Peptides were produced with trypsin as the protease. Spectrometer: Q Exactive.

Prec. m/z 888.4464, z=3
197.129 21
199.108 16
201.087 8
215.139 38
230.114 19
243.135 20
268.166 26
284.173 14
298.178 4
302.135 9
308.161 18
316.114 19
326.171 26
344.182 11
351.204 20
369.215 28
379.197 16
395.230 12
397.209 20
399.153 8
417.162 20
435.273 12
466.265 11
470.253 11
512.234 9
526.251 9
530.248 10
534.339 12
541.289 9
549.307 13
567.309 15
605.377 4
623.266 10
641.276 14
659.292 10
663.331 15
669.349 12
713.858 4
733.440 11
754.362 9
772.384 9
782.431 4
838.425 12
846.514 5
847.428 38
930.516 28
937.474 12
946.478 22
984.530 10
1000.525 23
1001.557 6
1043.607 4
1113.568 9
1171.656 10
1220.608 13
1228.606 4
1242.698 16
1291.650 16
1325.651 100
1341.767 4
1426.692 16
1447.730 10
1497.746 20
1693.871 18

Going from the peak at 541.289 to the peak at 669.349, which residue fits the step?
Difference 128.060, in line with glutamine (Q) (residue mass 128.059).

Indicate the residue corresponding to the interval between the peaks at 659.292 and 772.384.
The spacing of 113.092 matches leucine or isoleucine (L/I), whose residue mass is 113.084.

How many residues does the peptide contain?
Number of residues: 24.

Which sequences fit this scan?
ELTAEDLPTPVATPDETTLQAWHK, secure

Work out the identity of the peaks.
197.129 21 internal-PV
199.108 16 internal-PT
201.087 8 internal-AE
215.139 38 a(2)+
230.114 19 unassigned
243.135 20 b(2)+
268.166 26 internal-PVA
284.173 14 y(2)+
298.178 4 internal-TPV
302.135 9 internal-TAE
308.161 18 unassigned
316.114 19 internal-AED
326.171 26 b(3)-H2O+
344.182 11 b(3)+
351.204 20 unassigned
369.215 28 internal-TPVA
379.197 16 unassigned
395.230 12 internal-PTPV
397.209 20 b(4)-H2O+
399.153 8 unassigned
417.162 20 internal-TAED
435.273 12 unassigned
466.265 11 internal-PTPVA
470.253 11 y(3)+
512.234 9 unassigned
526.251 9 b(5)-H2O+
530.248 10 unassigned
534.339 12 unassigned
541.289 9 y(4)+
549.307 13 unassigned
567.309 15 unassigned
605.377 4 unassigned
623.266 10 unassigned
641.276 14 b(6)-H2O+
659.292 10 b(6)+
663.331 15 y(11)++
669.349 12 y(5)+
713.858 4 y(12)++
733.440 11 unassigned
754.362 9 b(7)-H2O+
772.384 9 b(7)+
782.431 4 y(6)+
838.425 12 y(15)-H2O++
846.514 5 unassigned
847.428 38 y(15)++
930.516 28 unassigned
937.474 12 y(17)-H2O++
946.478 22 y(17)++
984.530 10 y(8)+
1000.525 23 unassigned
1001.557 6 unassigned
1043.607 4 unassigned
1113.568 9 y(9)+
1171.656 10 unassigned
1220.608 13 unassigned
1228.606 4 y(10)+
1242.698 16 unassigned
1291.650 16 unassigned
1325.651 100 y(11)+
1341.767 4 unassigned
1426.692 16 y(12)+
1447.730 10 unassigned
1497.746 20 y(13)+
1693.871 18 y(15)+

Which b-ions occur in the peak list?
b2, b3, b6 and b7.

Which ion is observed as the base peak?
That peak, m/z 1325.651, is y(11)+: the last 11 residues (PDETTLQAWHK), charge 1+.